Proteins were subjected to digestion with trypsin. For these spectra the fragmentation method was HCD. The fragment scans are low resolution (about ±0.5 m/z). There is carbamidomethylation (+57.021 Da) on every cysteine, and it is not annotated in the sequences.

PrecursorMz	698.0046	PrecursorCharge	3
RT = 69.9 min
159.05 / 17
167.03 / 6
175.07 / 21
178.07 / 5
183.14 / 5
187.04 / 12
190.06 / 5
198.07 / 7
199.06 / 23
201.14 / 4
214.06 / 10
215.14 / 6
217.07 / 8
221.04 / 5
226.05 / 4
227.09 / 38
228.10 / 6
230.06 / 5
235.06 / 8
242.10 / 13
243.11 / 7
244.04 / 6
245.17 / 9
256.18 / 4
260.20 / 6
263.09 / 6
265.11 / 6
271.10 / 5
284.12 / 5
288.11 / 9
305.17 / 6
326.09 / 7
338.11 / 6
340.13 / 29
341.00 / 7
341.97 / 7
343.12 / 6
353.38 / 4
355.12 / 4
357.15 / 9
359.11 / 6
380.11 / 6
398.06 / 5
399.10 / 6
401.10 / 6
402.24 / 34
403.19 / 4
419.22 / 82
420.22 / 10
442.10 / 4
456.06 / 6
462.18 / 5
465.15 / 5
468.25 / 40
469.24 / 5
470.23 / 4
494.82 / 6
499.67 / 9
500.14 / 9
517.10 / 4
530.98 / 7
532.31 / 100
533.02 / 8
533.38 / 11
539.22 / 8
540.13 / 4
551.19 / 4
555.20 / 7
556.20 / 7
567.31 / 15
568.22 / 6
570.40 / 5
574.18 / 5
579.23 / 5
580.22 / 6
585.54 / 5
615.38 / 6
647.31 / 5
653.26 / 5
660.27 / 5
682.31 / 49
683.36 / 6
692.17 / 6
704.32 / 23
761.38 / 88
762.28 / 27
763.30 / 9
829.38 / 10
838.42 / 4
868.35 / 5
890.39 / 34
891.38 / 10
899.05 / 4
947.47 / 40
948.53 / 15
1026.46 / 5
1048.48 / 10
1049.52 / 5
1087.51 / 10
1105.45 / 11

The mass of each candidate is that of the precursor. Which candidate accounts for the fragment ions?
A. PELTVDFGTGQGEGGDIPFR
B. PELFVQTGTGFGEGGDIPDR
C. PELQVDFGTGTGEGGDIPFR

Option C, PELQVDFGTGTGEGGDIPFR. Match counts for b and y ions: 11 for A, 5 for B and 17 for C.

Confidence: confident, 99%
Peak assignments:
  175.07 y1
  419.22 y3
  532.31 y4
  647.31 y5
  704.32 y6
  761.38 y7
  890.39 y8
  947.47 y9
  1048.48 y10
  1105.45 y11
  227.09 b2
  340.13 b3
  468.25 b4
  567.31 b5
  682.31 b6
  829.38 b7
  305.17 y2-NH3
  402.24 y3-NH3
  1087.51 y11-H2O
  1026.46 b10-H2O
  199.06 a2
  403.19 y3-NH3+i
  420.22 y3+i
  469.24 b4+i
  568.22 b5+i
  683.36 b6+i
  762.28 y7+i
  891.38 y8+i
  948.53 y9+i
  1049.52 y10+i